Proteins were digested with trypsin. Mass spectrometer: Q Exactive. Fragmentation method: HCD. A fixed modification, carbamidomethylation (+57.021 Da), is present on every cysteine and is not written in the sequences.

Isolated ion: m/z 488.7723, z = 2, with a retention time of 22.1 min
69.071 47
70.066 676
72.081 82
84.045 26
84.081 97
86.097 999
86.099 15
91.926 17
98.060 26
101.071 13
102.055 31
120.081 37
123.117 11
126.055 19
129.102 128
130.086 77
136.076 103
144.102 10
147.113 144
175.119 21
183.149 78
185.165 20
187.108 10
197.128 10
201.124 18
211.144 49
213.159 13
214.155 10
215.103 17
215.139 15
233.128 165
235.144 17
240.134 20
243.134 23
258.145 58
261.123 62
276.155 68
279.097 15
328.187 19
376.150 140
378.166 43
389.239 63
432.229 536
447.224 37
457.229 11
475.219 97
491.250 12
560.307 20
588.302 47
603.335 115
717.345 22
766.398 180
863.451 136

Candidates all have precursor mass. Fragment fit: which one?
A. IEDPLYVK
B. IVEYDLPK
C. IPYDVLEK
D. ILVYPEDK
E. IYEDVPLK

The answer is C, IPYDVLEK.

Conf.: near certain, 98%
Matched peaks:
m/z 70.066: immonium P
m/z 72.081: immonium V
m/z 84.045: immonium E-H2O
m/z 84.081: immonium K-NH3
m/z 86.097: immonium L/I
m/z 102.055: immonium E
m/z 129.102: y1-H2O
m/z 130.086: y1-NH3
m/z 136.076: immonium Y
m/z 147.113: y1
m/z 183.149: a2
m/z 185.165: int. VL-CO
m/z 187.108: int. DV-CO
m/z 211.144: b2
m/z 213.159: int. VL
m/z 215.103: int. DV
m/z 215.139: int. LE-CO
m/z 233.128: int. PY-CO
m/z 243.134: int. LE
m/z 258.145: y2-H2O
m/z 261.123: int. PY
m/z 276.155: y2
m/z 279.097: int. YD
m/z 328.187: int. DVL
m/z 376.150: int. PYD
m/z 378.166: int. YDV
m/z 389.239: y3
m/z 432.229: y7²⁺
m/z 457.229: int. DVLE
m/z 475.219: int. PYDV
m/z 491.250: int. YDVL
m/z 560.307: a5
m/z 588.302: b5
m/z 603.335: y5
m/z 717.345: int. PYDVLE
m/z 766.398: y6
m/z 863.451: y7